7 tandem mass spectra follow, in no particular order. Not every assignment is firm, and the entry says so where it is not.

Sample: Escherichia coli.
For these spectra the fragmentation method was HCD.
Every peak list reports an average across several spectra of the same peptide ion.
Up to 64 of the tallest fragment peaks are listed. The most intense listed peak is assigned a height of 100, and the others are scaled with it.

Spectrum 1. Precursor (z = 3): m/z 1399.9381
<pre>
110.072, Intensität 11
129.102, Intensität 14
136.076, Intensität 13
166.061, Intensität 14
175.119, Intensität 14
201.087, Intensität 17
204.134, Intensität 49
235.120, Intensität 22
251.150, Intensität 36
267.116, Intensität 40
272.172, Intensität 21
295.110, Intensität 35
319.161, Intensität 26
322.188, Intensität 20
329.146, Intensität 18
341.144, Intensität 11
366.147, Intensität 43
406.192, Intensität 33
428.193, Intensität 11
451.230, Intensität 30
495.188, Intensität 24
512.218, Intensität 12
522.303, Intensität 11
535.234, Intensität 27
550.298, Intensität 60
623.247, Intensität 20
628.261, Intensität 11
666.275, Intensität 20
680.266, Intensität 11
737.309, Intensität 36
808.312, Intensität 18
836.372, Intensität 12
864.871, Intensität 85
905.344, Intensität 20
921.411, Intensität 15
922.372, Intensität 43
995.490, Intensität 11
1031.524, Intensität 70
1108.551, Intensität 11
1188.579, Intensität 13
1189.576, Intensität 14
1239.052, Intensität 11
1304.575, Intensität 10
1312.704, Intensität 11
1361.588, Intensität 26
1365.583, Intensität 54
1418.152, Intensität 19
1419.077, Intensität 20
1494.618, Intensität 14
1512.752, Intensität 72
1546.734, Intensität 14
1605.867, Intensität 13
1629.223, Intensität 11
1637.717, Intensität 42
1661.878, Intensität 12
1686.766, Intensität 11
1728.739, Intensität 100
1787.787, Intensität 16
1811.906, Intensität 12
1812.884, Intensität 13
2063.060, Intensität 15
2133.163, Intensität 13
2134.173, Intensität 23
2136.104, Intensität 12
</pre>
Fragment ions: immonium H at 110.072 | y1-H2O at 129.102 | immonium Y at 136.076 | AE internal at 201.087 | y2 at 204.134 | PH internal at 235.120 | a2 at 267.116 | b2 at 295.110 | y3 at 319.161 | AEQ internal at 329.146 | PDQ internal at 341.144 | b3 at 366.147 | y4 at 406.192 | b4 at 495.188 | y5 at 535.234 | b5 at 623.247 | y6 at 666.275 | b6 at 680.266 | y8 at 836.372 | y16++ at 864.871 | b9-NH3 at 905.344 | y17++ at 921.411 | b9 at 922.372 | b13 at 1361.588 | y13 at 1365.583 | y14 at 1494.618 | y16 at 1728.739
Match: MYAEQGGANPDQVLN[+0.9840]MTWN[+0.9840]YAIPHEPSSEEVAMESN[+0.9840]GK
Confidence: 95%
Formula: C179H265N45O66S3
Explained intensity: 51%
Protein match: Formate dehydrogenase-O major subunit (fdoG, P32176)
Position in protein: 663-700
Order not shown by the fragments: M1-Y2, G7-N9, P10-V13, L14-A21, P23-H24, P26-E30, V31-A32, G37-K38

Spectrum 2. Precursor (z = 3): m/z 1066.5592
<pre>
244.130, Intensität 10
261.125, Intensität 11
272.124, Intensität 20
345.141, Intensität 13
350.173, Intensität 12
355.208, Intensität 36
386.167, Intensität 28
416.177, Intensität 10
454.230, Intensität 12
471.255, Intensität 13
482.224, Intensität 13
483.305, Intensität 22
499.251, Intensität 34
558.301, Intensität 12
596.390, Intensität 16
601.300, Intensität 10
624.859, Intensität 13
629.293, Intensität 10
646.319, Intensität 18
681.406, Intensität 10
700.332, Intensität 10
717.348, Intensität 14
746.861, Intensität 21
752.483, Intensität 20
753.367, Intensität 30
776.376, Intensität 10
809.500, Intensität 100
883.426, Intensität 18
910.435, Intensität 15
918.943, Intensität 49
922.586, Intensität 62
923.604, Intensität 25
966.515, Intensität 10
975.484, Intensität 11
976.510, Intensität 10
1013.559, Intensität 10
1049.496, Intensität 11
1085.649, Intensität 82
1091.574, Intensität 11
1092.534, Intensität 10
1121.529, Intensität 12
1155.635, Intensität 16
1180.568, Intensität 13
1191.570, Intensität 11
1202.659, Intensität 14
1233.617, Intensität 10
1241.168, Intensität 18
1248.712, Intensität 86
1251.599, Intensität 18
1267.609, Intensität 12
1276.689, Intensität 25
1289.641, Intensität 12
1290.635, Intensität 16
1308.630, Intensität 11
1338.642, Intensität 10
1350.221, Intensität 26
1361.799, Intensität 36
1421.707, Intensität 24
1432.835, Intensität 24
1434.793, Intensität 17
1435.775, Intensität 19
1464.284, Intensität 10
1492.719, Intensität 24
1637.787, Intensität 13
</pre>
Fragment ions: a3 at 244.130 | b3 at 272.124 | SEQ internal at 345.141 | y3 at 355.208 | b4 at 386.167 | SEQA internal at 416.177 | a5 at 471.255 | b5-NH3 at 482.224 | y4 at 483.305 | b5 at 499.251 | y5 at 596.390 | y11++ at 624.859 | b6-NH3 at 629.293 | b6 at 646.319 | y12++ at 681.406 | b7-NH3 at 700.332 | y7 at 752.483 | y8 at 809.500 | b17++ at 883.426 | b18-NH3++ at 910.435 | b18++ at 918.943 | y9 at 922.586 | y9 M+1 at 923.604 | b19++ at 975.484 | y10 at 1085.649 | b11 at 1180.568 | y23++ at 1241.168 | y11 at 1248.712 | b12 at 1251.599 | y24++ at 1276.689 | b13 at 1308.630 | y25++ at 1350.221 | y12 at 1361.799 | b14 at 1421.707 | y13 at 1432.835 | b16 at 1637.787
Match: N[+0.9840]GVNLFAGDKYAGLSEQALYYIGGVIKHAK
Confidence: 95%
Formula: C147H225N37O43
Explained intensity: 72%
Protein match: Glutamine synthetase (glnA, P0A9C5)
Position in protein: 278-307
Order not shown by the fragments: N1-V3, G8-Y11, S15-E16, G24-V25, H28-K30

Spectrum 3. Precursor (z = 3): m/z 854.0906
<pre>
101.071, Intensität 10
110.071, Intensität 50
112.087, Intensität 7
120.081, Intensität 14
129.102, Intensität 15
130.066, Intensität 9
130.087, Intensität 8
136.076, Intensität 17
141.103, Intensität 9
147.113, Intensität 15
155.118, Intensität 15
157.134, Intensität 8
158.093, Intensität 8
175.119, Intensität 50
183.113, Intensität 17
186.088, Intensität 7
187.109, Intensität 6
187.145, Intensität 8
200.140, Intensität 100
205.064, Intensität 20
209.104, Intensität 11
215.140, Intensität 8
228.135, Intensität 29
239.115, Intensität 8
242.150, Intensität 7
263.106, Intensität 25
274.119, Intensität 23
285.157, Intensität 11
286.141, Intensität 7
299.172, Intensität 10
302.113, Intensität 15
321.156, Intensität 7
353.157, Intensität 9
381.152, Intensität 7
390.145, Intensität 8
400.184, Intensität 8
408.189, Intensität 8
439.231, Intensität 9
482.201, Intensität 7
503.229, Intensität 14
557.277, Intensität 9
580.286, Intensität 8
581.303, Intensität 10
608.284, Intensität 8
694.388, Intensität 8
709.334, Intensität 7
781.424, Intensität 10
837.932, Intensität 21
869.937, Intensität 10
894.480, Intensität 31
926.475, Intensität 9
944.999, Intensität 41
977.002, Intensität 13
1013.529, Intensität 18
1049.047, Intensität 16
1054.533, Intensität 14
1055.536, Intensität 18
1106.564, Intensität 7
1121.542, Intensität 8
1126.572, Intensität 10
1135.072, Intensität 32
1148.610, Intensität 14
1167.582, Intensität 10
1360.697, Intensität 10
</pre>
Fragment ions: immonium H at 110.071 | immonium R-NH3 at 112.087 | immonium Y at 136.076 | y1-NH3 at 158.093 | y1 at 175.119 | VS internal at 187.109 | TI-CO internal at 187.145 | a2 at 200.140 | GM[+15.9949] internal at 205.064 | AH internal at 209.104 | TI internal at 215.140 | b2 at 228.135 | HT internal at 239.115 | b3 at 285.157 | IGD internal at 286.141 | y2-NH3 at 321.156 | GDAH internal at 381.152 | b4 at 400.184 | y3-NH3 at 408.189 | a6 at 580.286 | y5 at 581.303 | b6 at 608.284 | y6 at 694.388 | b7 at 709.334 | y7 at 781.424 | y16-CH4SO++ at 837.932 | y16++ at 869.937 | y17-CH4SO++ at 894.480 | y17++ at 926.475 | y18-CH4SO++ at 944.999 | y18++ at 977.002 | y11-CH4SO at 1148.610 | y13-CH4SO at 1360.697
Match: NIGDAHTIGTRPDNGM[+15.9949]LSLGVSYR
Confidence: 90%
Formula: C107H174N34O37S
Explained intensity: 59%
Protein match: Outer membrane protein A (ompA, P0A910)
Position in protein: 167-190
Order not shown by the fragments: N1-I2, A5-H6, G9-L17, G20-Y23

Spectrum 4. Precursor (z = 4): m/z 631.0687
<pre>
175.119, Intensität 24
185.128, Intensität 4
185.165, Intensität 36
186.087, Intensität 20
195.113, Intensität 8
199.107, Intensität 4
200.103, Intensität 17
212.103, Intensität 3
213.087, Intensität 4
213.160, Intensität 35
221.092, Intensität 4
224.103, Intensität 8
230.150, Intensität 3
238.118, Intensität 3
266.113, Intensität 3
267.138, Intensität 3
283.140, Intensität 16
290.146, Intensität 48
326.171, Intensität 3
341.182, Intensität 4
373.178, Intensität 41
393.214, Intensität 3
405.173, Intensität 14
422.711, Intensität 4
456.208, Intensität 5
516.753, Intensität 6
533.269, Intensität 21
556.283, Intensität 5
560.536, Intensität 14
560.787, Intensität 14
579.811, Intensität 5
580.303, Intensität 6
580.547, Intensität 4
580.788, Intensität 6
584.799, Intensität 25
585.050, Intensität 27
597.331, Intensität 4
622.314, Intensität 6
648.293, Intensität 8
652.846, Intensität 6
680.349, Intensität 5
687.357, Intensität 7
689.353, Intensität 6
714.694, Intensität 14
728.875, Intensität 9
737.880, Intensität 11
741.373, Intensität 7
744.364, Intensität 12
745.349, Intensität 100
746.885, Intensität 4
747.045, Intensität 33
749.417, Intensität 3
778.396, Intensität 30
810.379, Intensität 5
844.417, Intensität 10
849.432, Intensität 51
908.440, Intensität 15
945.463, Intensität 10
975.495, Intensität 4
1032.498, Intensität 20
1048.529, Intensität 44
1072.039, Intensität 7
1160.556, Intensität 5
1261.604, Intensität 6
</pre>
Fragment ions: y1 at 175.119 | b2 at 186.087 | PP internal at 195.113 | PT internal at 199.107 | PD internal at 213.087 | TK internal at 230.150 | b3-NH3 at 266.113 | y4++ at 267.138 | b3 at 283.140 | y2 at 290.146 | PVE internal at 326.171 | PDK internal at 341.182 | y6++ at 373.178 | PPPT internal at 393.214 | y3 at 405.173 | y7++ at 422.711 | PDKN[+0.9840] internal at 456.208 | y9++ at 516.753 | y4 at 533.269 | y20++++ at 560.536 | y20++++ M+1 at 560.787 | y21++++ at 584.799 | y21++++ M+1 at 585.050 | b12-NH3++ at 622.314 | y5 at 648.293 | y19+++ at 714.694 | y6 at 745.349 | y20+++ at 747.045 | y14++ at 810.379 | y7 at 844.417 | y16++ at 908.440 | y8 at 945.463 | y9 at 1032.498 | y10 at 1160.556 | y11 at 1261.604
Match: NAPPPTKPVETQTQSTVPDKN[+0.9840]DR
Confidence: 99%
Formula: C106H173N31O40
Explained intensity: 61%
Protein match: LPS-assembly lipoprotein LptM (lptM, P0ADN6)
Position in protein: 34-56
Order not shown by the fragments: N1-A2, P5-K7, P8-V9, E10-Q12

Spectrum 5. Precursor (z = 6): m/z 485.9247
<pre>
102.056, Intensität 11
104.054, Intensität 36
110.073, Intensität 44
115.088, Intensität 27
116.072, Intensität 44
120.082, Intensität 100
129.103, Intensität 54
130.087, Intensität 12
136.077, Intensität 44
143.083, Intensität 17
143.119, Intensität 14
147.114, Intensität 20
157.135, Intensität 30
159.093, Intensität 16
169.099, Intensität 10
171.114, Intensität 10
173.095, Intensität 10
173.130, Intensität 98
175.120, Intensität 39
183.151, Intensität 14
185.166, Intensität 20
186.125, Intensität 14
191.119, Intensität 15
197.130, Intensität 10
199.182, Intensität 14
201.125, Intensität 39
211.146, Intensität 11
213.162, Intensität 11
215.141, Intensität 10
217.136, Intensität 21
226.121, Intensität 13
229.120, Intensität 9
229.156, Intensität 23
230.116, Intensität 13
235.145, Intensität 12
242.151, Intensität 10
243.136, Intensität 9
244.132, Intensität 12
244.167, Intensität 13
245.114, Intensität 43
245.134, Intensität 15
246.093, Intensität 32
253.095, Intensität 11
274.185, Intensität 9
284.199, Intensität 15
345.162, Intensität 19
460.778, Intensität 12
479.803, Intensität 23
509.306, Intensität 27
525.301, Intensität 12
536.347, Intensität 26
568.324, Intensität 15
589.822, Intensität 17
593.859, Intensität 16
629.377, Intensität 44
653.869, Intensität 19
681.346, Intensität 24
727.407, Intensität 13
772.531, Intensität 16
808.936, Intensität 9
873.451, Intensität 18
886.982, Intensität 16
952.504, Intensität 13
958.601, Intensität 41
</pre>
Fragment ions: immonium E at 102.056 | immonium M at 104.054 | immonium H at 110.073 | immonium F at 120.082 | immonium Y at 136.077 | y1 at 175.120 | b2 at 246.093 | VIA internal at 284.199 | b3 at 345.162 | y7++ at 460.778 | y8++ at 525.301 | y9++ at 589.822 | y10++ at 653.869 | y11++ at 727.407 | y12++ at 808.936 | y14++ at 886.982 | y15++ at 952.504
Match: MNVIAILN[+0.9840]HMGVYFKEEPIRELHR
Confidence: 90%
Formula: C131H208N36O35S2
Explained intensity: 31%
Protein match: Inducible lysine decarboxylase (cadA, P0A9H3)
Position in protein: 1-24
Order not shown by the fragments: M1-N2, I4-H9, G11-V12, P18-H23

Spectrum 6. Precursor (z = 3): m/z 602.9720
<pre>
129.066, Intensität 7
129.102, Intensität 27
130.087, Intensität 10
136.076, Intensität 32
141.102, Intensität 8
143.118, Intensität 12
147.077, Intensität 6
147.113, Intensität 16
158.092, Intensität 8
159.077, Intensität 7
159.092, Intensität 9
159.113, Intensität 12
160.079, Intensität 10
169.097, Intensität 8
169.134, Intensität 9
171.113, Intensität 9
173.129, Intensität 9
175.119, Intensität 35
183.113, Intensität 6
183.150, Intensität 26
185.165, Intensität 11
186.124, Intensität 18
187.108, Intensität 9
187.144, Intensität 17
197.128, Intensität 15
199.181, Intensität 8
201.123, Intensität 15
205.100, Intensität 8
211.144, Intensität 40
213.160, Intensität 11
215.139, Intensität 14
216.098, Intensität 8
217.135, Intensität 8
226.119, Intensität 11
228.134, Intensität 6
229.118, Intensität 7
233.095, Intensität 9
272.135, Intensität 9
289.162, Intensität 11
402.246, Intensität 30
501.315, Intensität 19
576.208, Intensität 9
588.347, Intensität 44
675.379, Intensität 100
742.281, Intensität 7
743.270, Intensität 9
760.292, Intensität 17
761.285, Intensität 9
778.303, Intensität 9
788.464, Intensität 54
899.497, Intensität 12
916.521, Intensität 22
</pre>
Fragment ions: y1-NH3 at 158.092 | SV-CO internal at 159.113 | SV-H2O internal at 169.097 | LS-CO internal at 173.129 | y1 at 175.119 | LS-H2O internal at 183.113 | VL-CO internal at 185.165 | SV internal at 187.108 | TL-CO internal at 187.144 | TL-H2O internal at 197.128 | LS internal at 201.123 | a2 at 205.100 | VL internal at 213.160 | TL internal at 215.139 | TN internal at 216.098 | LN internal at 228.134 | b2 at 233.095 | y2-NH3 at 272.135 | y2 at 289.162 | y3 at 402.246 | y4 at 501.315 | b5 at 576.208 | y5 at 588.347 | y6 at 675.379 | b7-H2O at 760.292 | b7-NH3 at 761.285 | b7 at 778.303 | y7 at 788.464 | y8-NH3 at 899.497 | y8 at 916.521
Match: MTNNDTTLQLSSVLNR
Confidence: 99%
Formula: C73H127N23O28S
Explained intensity: 65%
Protein match: Nitrogen regulatory protein (ptsN, P69829)
Position in protein: 1-16
Order not shown by the fragments: M1-T2, N3-D5

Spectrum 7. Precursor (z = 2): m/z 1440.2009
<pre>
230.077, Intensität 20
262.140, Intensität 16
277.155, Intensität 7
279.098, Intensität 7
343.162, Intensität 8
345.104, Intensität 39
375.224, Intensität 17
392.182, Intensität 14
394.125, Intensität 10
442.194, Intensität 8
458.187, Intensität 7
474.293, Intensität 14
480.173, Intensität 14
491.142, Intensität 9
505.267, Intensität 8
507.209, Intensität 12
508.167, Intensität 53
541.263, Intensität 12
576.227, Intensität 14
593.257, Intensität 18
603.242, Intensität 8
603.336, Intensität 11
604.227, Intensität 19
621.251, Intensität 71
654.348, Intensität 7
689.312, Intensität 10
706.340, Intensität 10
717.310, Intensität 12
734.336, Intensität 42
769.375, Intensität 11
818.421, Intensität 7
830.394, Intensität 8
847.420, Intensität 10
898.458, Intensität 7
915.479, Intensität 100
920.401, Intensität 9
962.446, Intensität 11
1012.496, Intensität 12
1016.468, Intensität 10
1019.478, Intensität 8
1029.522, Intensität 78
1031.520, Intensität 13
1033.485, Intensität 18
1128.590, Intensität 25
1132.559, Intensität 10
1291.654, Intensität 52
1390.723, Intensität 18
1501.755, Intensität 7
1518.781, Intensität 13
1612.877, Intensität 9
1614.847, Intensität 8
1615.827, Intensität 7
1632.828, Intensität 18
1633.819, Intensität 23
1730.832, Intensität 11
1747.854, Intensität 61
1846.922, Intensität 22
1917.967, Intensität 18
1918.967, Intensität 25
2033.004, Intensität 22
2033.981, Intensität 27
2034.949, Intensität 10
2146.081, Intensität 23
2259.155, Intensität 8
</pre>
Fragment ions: b2 at 230.077 | y2 at 262.140 | YL internal at 277.155 | DY internal at 279.098 | NEV internal at 343.162 | b3 at 345.104 | y3 at 375.224 | DYL internal at 392.182 | DDY internal at 394.125 | PTNE internal at 442.194 | y4 at 474.293 | a4 at 480.173 | b4-NH3 at 491.142 | DYLI internal at 505.267 | DDYL internal at 507.209 | b4 at 508.167 | PTNEV internal at 541.263 | a5 at 593.257 | b5-H2O at 603.242 | y5 at 603.336 | b5-NH3 at 604.227 | b5 at 621.251 | PTNEVI internal at 654.348 | a6 at 706.340 | b6-NH3 at 717.310 | b6 at 734.336 | y7 at 818.421 | b7-NH3 at 830.394 | b7 at 847.420 | y8-NH3 at 898.458 | y8 at 915.479 | b8 at 962.446 | y9-NH3 at 1012.496 | b9-NH3 at 1016.468 | y9 at 1029.522 | b9 at 1033.485 | y10 at 1128.590 | b10 at 1132.559 | y11 at 1291.654 | y12 at 1390.723 | y13-NH3 at 1501.755 | y13 at 1518.781 | y14 at 1632.828 | y14 M+1 at 1633.819 | y15-NH3 at 1730.832 | y15 at 1747.854 | y16 at 1846.922 | y17 at 1917.967 | y17 M+1 at 1918.967 | y19 at 2146.081 | y20 at 2259.155
Match: NDDYLILDAVN[+0.9840]NQVYVNPTNEVIDK
Confidence: 50%
Competing matches: NDDYLILDAVNN[+0.9840]QVYVNPTNEVIDK (45%)
The doubt is over which residue is modified.
Protein match: Phosphoenolpyruvate-protein phosphotransferase (ptsI, P08839)
Position in protein: 214-238